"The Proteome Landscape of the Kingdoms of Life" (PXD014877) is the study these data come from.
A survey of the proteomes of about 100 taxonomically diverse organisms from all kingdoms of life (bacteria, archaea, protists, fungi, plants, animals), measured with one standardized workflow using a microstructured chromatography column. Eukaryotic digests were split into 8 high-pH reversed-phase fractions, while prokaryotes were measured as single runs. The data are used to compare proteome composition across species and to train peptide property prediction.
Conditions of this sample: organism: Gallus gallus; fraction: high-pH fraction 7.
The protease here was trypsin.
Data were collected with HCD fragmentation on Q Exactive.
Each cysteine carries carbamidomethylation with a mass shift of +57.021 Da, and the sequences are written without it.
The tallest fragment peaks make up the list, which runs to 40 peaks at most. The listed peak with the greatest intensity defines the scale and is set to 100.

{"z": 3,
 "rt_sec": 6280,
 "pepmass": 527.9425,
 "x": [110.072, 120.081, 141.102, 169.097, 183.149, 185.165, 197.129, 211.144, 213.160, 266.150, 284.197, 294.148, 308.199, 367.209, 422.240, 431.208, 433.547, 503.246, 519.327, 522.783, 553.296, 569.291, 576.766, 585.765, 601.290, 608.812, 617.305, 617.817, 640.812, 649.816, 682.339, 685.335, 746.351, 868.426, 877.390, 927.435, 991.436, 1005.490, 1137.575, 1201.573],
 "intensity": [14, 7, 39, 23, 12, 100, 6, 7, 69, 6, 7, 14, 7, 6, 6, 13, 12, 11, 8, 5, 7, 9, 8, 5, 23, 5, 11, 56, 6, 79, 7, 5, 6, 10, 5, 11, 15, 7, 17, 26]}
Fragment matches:
294.148,y2
431.208,y3
617.305,y5
746.351,y6
877.390,y7
991.436,y8
1201.573,y10
601.290,y10++
649.816,y11++
433.547,y11+++
685.335,y12++
213.160,b2
284.197,b3
367.209,y3-CH4SO
927.435,y8-CH4SO
1137.575,y10-CH4SO
569.291,y10-CH4SO++
617.817,y11-CH4SO++
640.812,y11-H2O++
185.165,a2
141.102,int AP-CO
169.097,int AP
183.149,int PI-CO
211.144,int PI
266.150,int APP
308.199,int PPI
422.240,int PPIN
110.072,imm. H
Top hit: VLAPPINMESVHM(ox)K 99%
Modified residues: oxidation on M13
Elemental formula: C69H116N18O20S2
Monoisotopic mass: 1580.8055 Da
Backbone bonds with an ion: 9 of 13
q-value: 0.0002
Protein: Coatomer subunit delta (ARCN1, Q5ZL57)
Taxon: Gallus gallus
Neutral mass: 1580.806 Da
Order not fixed by the main ion series: V1-L2, P5-I6, S10-V11, M13-K14